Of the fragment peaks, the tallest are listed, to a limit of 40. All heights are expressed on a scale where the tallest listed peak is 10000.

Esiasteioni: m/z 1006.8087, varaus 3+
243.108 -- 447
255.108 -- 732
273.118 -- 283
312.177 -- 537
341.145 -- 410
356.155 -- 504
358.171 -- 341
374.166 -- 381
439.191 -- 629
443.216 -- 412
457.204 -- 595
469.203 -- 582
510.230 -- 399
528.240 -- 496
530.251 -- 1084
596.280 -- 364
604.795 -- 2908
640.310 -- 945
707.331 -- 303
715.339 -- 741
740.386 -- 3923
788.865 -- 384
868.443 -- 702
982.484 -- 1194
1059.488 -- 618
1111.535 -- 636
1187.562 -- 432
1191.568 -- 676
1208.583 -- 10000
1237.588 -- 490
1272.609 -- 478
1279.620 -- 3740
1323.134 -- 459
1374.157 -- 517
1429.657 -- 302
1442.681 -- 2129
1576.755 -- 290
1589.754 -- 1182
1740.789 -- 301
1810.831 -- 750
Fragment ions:
- y2 +HR, 312.177
- y3 +M, 443.216
- y4 +S, 530.251
- y6 +PI, 740.386
- y7 +Q, 868.443
- y8 +N, 982.484
- y9 +E, 1111.535
- y10 +P, 1208.583
- y10^2, 604.795
- y11 +A, 1279.620
- y11^2, 640.310
- y12 +Y, 1442.681
- y13 +F, 1589.754
- y21^2, 1272.609
- y22^2 +T, 1323.134
- b4, 273.118
- b5 +T, 374.166
- b11, 1059.488
- b12 +Q, 1187.562
- b14 +NQ, 1429.657
- b14^2, 715.339
- b15 +F, 1576.755
- b15^2, 788.865
- b17 +YA, 1810.831
- y10-NH3, 1191.568
- y10-NH3^2, 596.280
- b4-H2O, 255.108
- b5-H2O, 356.155
- b6-H2O, 457.204
- b7-H2O, 528.240
- int QN, 243.108
- int PEN, 341.145
- int PENQ, 469.203
- int QFYA, 510.230
Candidate: GGSATTAEQKQQNQFYAPENQPISMHR
Probability correct: 0.99
Error: -0.2 ppm
Explained intensity: 94%
Backbone bonds with an ion: 16 of 26
Neutral mass: 3017.404 Da

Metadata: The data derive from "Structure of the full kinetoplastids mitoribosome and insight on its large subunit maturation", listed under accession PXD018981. The study covers Leishmania tarentolae and Trypanosoma cruzi cruzi. The proteins underwent trypsin digestion. Data acquired on Q Exactive.